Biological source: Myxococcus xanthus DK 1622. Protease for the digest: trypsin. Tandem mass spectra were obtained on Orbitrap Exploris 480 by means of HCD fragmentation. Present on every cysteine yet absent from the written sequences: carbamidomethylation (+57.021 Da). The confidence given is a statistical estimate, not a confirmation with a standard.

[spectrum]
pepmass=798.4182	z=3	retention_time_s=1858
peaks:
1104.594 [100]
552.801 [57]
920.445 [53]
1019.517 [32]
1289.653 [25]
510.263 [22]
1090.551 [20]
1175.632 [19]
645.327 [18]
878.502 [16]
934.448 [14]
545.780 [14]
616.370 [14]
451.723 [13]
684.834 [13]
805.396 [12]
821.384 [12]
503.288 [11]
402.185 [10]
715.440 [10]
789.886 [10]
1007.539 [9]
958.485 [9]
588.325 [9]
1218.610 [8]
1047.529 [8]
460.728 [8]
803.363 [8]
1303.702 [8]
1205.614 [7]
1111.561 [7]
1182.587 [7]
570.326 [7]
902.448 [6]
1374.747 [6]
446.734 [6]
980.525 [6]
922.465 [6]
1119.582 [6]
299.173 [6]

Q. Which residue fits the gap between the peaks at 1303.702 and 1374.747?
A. The observed gap, 71.045, agrees with the residue mass of alanine (A), 71.037.

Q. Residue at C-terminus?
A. Lysine, written K.

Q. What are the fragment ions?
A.
299.173 internal VAQ
402.185 b(8)-H2O^2+
451.723 b(9)-H2O^2+
460.728 b(9)^2+
503.288 y(4)
510.263 b(10)^2+
545.780 b(11)^2+
552.801 y(9)^2+
588.325 y(10)^2+
616.370 y(5)
645.327 b(13)^2+
715.440 y(6)
803.363 b(8)-H2O
821.384 b(8)
878.502 y(7)
902.448 b(9)-H2O
920.445 b(9)
1007.539 y(8)
1019.517 b(10)
1090.551 b(11)
1104.594 y(9)
1175.632 y(10)
1218.610 b(12)
1289.653 b(13)
1303.702 y(11)
1374.747 y(12)

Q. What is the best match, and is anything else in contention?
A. KGFDTQGSVVAQAPEYVIENIK, 0.99

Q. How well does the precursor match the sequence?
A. From the calculated m/z, 798.4164, an error of +2.2 ppm follows.